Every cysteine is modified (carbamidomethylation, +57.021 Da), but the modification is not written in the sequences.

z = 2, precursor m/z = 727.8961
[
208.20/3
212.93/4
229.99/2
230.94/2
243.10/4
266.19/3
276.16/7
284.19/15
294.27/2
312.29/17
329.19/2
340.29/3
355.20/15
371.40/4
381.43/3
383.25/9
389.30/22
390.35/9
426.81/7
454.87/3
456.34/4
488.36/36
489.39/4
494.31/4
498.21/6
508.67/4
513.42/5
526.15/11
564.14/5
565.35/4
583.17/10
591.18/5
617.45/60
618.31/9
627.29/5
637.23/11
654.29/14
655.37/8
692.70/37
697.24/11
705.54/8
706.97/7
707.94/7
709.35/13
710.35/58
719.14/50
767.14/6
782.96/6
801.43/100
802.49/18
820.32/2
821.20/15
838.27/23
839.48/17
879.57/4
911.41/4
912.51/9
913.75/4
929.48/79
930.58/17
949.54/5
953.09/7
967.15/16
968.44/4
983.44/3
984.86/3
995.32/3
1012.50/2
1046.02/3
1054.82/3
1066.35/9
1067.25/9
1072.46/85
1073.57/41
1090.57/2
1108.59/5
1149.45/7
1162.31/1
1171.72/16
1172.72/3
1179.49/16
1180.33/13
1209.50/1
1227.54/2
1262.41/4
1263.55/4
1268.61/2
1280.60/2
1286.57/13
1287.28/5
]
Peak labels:
276.16 → y2+
389.30 → y3+
488.36 → y4+
617.45 → y5+
801.43 → y7+
929.48 → y8+
1072.46 → y9+
1171.72 → y10+
1286.57 → y11+
692.70 → y12++
284.19 → b3+
383.25 → b4+
526.15 → b5+
654.29 → b6+
838.27 → b8+
1066.35 → b10+
1179.49 → b11+
1280.60 → b12+
911.41 → y8-H2O+
912.51 → y8-NH3+
1268.61 → y11-H2O+
266.19 → b3-H2O+
637.23 → b6-NH3+
820.32 → b8-H2O+
949.54 → b9-H2O+
1263.55 → b12-NH3+
355.20 → a4+
498.21 → a5+
697.24 → a7+
719.14 → parent-H2O++
489.39 → y4+ isotope
618.31 → y5+ isotope
655.37 → b6+ isotope
802.49 → y7+ isotope
930.58 → y8+ isotope
1073.57 → y9+ isotope
1172.72 → y10+ isotope
1180.33 → b11+ isotope
Interpretation: APDVE[Methyl]QAIEVLTR
Posterior probability: 0.90
Calculated mass: 1453.7777 Da | Precursor error: -0.0 ppm | Backbone bonds with an ion: 11 of 12 | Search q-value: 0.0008 | Observed mass: 1453.778 Da | Order not shown by the fragments: A7-I8

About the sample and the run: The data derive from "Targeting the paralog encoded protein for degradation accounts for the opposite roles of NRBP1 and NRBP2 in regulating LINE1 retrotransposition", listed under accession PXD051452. Source species: Homo sapiens. The sample: strain: MCF-7; material: cells; extract: immunoprecipitate, in-gel trypsin digest. Protease: trypsin. Fragment m/z values are accurate only to about 0.5.